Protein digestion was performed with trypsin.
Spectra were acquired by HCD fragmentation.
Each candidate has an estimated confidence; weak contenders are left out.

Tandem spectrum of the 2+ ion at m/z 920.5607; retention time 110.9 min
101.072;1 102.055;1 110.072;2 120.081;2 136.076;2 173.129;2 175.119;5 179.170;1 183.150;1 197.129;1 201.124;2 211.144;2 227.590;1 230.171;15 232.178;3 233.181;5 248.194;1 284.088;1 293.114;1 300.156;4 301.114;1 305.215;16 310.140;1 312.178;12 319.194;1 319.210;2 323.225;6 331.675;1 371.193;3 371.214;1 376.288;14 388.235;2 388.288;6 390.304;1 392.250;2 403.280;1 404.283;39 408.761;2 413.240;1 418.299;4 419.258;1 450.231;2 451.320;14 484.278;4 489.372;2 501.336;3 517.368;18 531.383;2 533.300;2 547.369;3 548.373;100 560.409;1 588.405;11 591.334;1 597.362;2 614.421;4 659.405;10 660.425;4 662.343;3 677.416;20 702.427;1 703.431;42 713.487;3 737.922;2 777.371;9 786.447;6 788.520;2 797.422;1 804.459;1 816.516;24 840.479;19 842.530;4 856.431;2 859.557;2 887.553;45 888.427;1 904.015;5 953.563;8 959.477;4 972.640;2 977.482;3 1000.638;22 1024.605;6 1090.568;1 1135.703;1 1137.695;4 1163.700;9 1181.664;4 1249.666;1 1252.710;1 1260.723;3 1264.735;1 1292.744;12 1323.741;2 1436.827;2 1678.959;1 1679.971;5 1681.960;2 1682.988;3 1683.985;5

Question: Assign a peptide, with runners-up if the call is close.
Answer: {"[TMTpro]-VLADLAIYEPK[TMTpro]": "firm"}

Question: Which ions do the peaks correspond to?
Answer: y2+ = 548.373, b6+ = 887.553, b4+ = 703.431, b1+ = 404.283, b5+ = 816.516, b7+ = 1000.638, y3+ = 677.416, y4+ = 840.479, b2+ = 517.368, tag ion = 305.215, y1+ = 451.320, a1+ = 376.288, b9+ = 1292.744, b3+ = 588.405, y3-H2O+ = 659.405, b8+ = 1163.700, y5+ = 953.563, y6+ = 1024.605, y7+ = 1137.695, int. LAD = 300.156, int. ADLA = 371.193, Y immonium = 136.076, y10+ = 1436.827, a5+ = 788.520, a6+ = 859.557, a7+ = 972.640, y9+ = 1323.741, a2+ = 489.372, y8+ = 1252.710, E immonium = 102.055, a8+ = 1135.703, a3+ = 560.409, int. LADL = 413.240, int. YE = 293.114

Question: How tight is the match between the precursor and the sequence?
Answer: The theoretical m/z is 920.5574, which gives an error of +3.6 ppm.

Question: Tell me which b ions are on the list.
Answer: b1, b2, b3, b4, b5, b6, b7, b8 and b9.

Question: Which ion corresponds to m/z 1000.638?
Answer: Ion: b7+. m/z: 1000.638. Corresponds to the first 7 residues (VLADLAI), charge 1+.

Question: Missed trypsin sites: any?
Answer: None were missed.